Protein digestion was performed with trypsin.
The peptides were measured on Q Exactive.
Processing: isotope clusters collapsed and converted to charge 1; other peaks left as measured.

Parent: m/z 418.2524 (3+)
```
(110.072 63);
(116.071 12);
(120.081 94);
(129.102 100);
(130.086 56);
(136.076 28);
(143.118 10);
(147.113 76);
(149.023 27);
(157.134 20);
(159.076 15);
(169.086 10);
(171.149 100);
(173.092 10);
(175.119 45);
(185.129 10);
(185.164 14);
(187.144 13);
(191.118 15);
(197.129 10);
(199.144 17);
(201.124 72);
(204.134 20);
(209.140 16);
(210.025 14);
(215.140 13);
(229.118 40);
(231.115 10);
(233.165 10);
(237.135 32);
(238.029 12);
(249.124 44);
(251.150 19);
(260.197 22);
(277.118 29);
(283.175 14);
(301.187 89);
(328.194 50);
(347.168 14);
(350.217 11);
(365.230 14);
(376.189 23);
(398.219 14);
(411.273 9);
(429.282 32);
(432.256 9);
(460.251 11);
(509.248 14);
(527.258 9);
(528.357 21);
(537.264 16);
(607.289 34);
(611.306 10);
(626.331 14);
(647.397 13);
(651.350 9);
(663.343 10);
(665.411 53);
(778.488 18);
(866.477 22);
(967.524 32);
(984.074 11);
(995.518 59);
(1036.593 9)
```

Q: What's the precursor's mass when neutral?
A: It comes to 1251.735 Da, via (m/z − 1.00728) × 3.

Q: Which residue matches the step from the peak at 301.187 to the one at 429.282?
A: gap=128.095; residue=lysine (K); residue mass=128.095

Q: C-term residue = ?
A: K (lysine).

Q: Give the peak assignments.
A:
y(1) +K	147.113
y(2) +G	204.134
y(3) +P	301.187
y(4) +K	429.282
y(6) +HV	665.411
y(7) +L	778.488
b(2) +VV	199.144
y(1)-H2O	129.102
y(1)-NH3	130.086
y(3)-H2O	283.175
y(4)-H2O	411.273
y(9)-H2O	1036.593
a(2)	171.149
int(LHV)	350.217
int(HVK)	365.230
int(VEF)	376.189
int(FLH)	398.219
int(EFLH)	527.258
Imm-H	110.072
Imm-F	120.081

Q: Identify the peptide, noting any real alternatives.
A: VVEFLHVKPGK (prob. 99%)

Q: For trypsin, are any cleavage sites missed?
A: No, none.

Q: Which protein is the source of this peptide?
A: Elongation factor P (efp, Q54760), residues 22 to 32.

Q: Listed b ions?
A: b2.

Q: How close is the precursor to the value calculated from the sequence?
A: A theoretical m/z of 418.2519 puts the error at +1.1 ppm.